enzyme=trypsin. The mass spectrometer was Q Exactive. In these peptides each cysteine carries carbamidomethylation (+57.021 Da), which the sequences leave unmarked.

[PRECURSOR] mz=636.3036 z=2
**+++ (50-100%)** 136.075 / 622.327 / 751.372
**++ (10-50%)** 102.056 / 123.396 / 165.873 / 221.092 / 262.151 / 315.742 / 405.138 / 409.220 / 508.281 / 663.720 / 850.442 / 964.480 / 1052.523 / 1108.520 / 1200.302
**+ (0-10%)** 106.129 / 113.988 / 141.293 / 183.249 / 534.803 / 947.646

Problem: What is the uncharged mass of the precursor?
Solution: 1270.593 Da, which is the difference m/z − 1.00728 multiplied by 2.

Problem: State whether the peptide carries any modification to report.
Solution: No.

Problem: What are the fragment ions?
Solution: 262.151 = y2+ | 409.220 = y3+ | 508.281 = y4+ | 622.327 = y5+ | 751.372 = y6+ | 850.442 = y7+ | 964.480 = y8+ | 1108.520 = y10+ | 221.092 = b2+ | 405.138 = b4-NH3+ | 102.056 = imm(E) | 136.075 = imm(Y)

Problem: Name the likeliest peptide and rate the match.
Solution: YGSNVENVFSR
ID confidence: confident